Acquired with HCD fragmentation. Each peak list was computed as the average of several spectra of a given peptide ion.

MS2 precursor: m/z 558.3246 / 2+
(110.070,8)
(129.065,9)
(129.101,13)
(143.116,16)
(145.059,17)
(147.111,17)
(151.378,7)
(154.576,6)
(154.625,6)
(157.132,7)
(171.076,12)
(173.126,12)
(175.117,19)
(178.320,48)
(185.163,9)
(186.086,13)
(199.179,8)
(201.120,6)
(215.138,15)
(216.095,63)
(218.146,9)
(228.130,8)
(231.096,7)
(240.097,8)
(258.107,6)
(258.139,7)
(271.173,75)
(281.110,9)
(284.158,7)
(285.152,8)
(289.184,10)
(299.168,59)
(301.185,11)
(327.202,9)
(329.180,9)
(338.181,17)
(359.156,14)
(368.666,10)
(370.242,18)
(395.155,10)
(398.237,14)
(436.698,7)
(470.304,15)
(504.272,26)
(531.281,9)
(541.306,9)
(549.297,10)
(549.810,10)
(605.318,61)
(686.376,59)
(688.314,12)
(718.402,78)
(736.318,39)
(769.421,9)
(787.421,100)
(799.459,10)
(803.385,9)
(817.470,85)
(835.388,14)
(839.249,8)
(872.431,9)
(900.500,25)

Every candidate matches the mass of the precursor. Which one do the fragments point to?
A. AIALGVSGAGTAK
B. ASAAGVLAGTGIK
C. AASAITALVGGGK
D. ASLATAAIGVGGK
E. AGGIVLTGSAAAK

The answer is E, AGGIVLTGSAAAK. Matches (b and y ions) = 3 for A, 2 for B, 2 for C, 2 for D and 11 for E.

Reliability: very strong
What each peak is: 817.470 (y9), 718.402 (y8), 271.173 (y3-H2O), 216.095 (int. GSA), 605.318 (y7), 299.168 (b4), 504.272 (y6), 370.242 (a5), 147.111 (y1), 398.237 (b5), 186.086 (b3), 129.101 (y1-H2O), 799.459 (y9-H2O), 289.184 (y3), 549.810 (p-NH3++), 129.065 (b2), 327.202 (int. GGIV), 218.146 (y2), 228.130 (int. GGI), 201.120 (y2-NH3)